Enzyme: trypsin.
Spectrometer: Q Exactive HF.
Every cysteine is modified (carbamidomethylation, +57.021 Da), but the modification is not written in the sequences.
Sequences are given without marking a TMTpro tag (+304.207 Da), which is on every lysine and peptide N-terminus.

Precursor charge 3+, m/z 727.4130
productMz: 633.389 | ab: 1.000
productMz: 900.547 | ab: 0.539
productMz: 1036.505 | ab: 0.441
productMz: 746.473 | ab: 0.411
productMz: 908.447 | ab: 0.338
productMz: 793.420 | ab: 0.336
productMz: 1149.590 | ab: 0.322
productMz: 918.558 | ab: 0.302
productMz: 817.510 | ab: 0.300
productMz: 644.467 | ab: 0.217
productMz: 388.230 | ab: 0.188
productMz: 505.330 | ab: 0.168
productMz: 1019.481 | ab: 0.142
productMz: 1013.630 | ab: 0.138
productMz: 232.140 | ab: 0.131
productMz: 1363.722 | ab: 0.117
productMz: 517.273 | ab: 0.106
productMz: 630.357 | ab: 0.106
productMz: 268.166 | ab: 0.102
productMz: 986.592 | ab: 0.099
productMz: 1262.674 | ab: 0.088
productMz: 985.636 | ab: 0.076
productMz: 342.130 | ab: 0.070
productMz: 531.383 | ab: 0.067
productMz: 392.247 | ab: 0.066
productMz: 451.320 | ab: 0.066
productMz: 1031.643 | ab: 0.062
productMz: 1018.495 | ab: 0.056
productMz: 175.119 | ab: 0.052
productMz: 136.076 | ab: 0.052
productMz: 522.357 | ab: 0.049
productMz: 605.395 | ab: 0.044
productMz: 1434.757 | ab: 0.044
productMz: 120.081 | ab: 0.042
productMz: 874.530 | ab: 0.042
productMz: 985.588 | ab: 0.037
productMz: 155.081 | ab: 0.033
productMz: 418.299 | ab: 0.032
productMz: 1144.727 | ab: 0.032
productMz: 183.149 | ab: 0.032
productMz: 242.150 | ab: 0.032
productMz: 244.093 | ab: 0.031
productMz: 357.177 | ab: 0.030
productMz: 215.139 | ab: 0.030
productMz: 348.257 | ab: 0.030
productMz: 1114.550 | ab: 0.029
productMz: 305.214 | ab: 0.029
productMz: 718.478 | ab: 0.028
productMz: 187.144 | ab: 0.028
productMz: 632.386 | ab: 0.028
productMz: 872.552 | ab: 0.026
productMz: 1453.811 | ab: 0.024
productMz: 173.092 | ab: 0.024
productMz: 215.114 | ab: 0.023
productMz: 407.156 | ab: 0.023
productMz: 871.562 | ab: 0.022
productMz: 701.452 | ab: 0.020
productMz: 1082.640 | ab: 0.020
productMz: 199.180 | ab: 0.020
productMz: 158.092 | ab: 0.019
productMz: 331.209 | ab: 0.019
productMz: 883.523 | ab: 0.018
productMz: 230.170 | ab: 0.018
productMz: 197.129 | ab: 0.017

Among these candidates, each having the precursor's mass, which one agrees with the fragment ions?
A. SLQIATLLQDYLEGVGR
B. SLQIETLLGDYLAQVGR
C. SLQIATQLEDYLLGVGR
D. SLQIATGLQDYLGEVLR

A.

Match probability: 0.99
Explained peaks:
136.076,immonium Y
155.081,internal AT-H2O
158.092,y1-NH3+
173.092,internal AT
175.119,y1+
187.144,internal TL-CO
197.129,internal TL-H2O
215.114,y2-NH3+
215.139,internal TL
232.140,y2+
242.150,internal LQ
244.093,internal QD
305.214,intact tag
331.209,y3+
357.177,internal LQD
388.230,y4+
392.247,b1+
407.156,internal QDY
505.330,b2+
517.273,y5+
605.395,a3+
630.357,y6+
633.389,b3+
718.478,a4+
746.473,b4+
793.420,y7+
817.510,b5+
900.547,b6-H2O+
908.447,y8+
918.558,b6+
1013.630,b7-H2O+
1018.495,y9-H2O+
1019.481,y9-NH3+
1031.643,b7+
1036.505,y9+
1144.727,b8+
1149.590,y10+
1262.674,y11+
1363.722,y12+
1434.757,y13+